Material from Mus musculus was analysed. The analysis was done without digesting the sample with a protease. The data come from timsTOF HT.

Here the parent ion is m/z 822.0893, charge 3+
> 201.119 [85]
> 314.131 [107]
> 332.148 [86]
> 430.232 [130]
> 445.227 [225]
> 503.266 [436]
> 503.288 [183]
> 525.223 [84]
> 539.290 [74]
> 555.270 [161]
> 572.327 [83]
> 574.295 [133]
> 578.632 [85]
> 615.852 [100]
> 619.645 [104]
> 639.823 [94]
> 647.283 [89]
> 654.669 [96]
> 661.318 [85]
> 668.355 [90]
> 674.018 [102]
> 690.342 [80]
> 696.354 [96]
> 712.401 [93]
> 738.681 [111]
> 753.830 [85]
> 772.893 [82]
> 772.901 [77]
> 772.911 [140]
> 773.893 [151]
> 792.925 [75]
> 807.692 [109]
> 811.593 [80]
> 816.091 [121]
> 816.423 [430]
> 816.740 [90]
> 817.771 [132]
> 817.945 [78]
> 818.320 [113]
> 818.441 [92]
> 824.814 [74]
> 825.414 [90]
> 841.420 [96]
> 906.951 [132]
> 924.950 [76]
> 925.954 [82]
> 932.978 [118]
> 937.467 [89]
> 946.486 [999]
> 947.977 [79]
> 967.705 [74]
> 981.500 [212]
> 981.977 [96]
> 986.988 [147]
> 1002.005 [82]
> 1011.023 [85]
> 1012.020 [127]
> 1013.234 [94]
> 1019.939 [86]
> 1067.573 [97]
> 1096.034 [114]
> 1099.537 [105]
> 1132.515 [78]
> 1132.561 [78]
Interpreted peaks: 946.486 -> y17^2; 503.266 -> y4; 816.423 -> precursor-NH3^3; 445.227 -> b4; 981.500 -> b18^2; 555.270 -> b5-H2O; 816.091 -> precursor-H2O^3; 314.131 -> b3-H2O; 841.420 -> y15^2; 937.467 -> y17-H2O^2; 332.148 -> b3; 772.893 -> y14^2; 1002.005 -> y18-NH3^2; 924.950 -> b17^2
Sequence: TTELQPLHGEESRADIAIPMQK
Probability correct: 0.90
Modifications: none | Chemical formula: C105H174N30O36S | Calculated mass: 2463.2428 Da | Precursor error: +1.3 ppm | Intensity explained: 39% | Order taken from the database: T1-E3, P6-L7, G9-A17, P19-K22